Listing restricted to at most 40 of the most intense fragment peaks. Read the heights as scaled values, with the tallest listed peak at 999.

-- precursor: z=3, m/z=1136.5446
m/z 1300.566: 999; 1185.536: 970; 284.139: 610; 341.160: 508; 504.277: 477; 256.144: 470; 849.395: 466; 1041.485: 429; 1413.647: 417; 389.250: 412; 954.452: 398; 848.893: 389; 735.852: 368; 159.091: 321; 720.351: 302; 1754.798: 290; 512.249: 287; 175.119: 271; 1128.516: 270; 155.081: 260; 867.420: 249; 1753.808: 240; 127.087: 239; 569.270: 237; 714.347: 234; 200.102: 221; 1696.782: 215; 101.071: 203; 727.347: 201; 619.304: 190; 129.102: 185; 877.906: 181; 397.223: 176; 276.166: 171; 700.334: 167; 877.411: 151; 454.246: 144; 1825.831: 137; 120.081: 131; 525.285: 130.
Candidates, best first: {"GVDGFVK(carb)HSETAQALAGPWLDGSSSFTDDLTR": 0.85}
Modified residues: carbamylation on K7; Monoisotopic mass: 3406.6066 Da; Matched intensity: 94%; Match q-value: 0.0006; Protein: Secreted protein (SCO3286, Q9X878); Species: Streptomyces coelicolor; Order taken from the database: G1-Q13, L15-A16, P18-W19
Annotation: 1300.566: y(12); 1185.536: y(11); 284.139: internal PW; 341.160: internal GPW; 504.277: y(4); 256.144: internal PW-CO; 849.395: y(15)²⁺+i; 1041.485: y(9); 1413.647: y(13); 389.250: y(3); 954.452: y(8); 848.893: y(15)²⁺; 735.852: b(14)²⁺; 159.091: immonium W; 720.351: y(6); 1754.798: y(16)+i; 512.249: internal PWLD; 175.119: y(1); 1128.516: y(10); 155.081: internal GP; 867.420: y(7); 1753.808: y(16); 127.087: internal GP-CO; 569.270: internal PWLDG; 200.102: internal AQ; 1696.782: y(15); 101.071: immonium Q; 619.304: y(5); 129.102: a(2); 877.906: y(16)²⁺+i; 397.223: internal PWL; 276.166: y(2); 700.334: b(13)²⁺; 877.411: y(16)²⁺; 454.246: internal GPWL; 120.081: immonium F

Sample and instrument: The sample analysed here came from Streptomyces coelicolor. Experimental condition: strain: M145; material: mycelium cells; medium: TSB with 50 mM glucose; time: log phase, 2 days. Proteins were cut into peptides with trypsin. Acquisition: HCD on Q Exactive HF-X.